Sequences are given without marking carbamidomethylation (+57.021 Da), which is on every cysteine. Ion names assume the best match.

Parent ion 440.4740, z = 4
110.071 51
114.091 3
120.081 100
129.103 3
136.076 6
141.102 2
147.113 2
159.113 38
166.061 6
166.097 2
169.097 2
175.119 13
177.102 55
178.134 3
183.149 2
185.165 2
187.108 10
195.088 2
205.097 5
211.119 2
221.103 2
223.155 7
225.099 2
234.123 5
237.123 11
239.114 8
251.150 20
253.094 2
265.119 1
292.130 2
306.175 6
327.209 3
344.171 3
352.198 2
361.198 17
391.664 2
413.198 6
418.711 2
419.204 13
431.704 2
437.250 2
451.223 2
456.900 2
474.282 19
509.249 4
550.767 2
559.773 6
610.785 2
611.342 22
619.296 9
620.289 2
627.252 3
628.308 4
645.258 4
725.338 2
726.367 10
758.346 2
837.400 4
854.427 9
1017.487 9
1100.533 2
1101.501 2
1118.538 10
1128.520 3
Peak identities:
y1	175.119
y2	361.198
y3	474.282
y4	611.342
y4^2	306.175
y5	726.367
y6	854.427
y7	1017.487
y7^2	509.249
y8	1118.538
y8^2	559.773
y9^2	628.308
y9^3	419.204
y10^3	456.900
b2	205.097
b3	292.130
y2-NH3	344.171
y6-NH3	837.400
y6-H2O^2	418.711
y8-H2O	1100.533
y8-H2O^2	550.767
y9-H2O^2	619.296
a2	177.102
int(SV-CO)	159.113
int(SV-H2O)	169.097
int(SV)	187.108
int(HT-CO)	211.119
int(HT-H2O)	221.103
int(LH-CO)	223.155
int(DH-CO)	225.099
int(TY-CO)	237.123
int(HT)	239.114
int(LH)	251.150
int(DH)	253.094
int(TY)	265.119
int(LHT)	352.198
int(SVLH)	437.250
immonium H	110.071
immonium F	120.081
immonium Y	136.076
Candidates:
- GFSVLHTYQDHLWR | 99%
Calculated monoisotopic mass: 1757.8638 Da
Error: +1.8 ppm
Neutral mass: 1757.867 Da

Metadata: Recorded for this sample: run type: standard. The data were collected using HCD fragmentation. Origin: chemical peptide synthesis.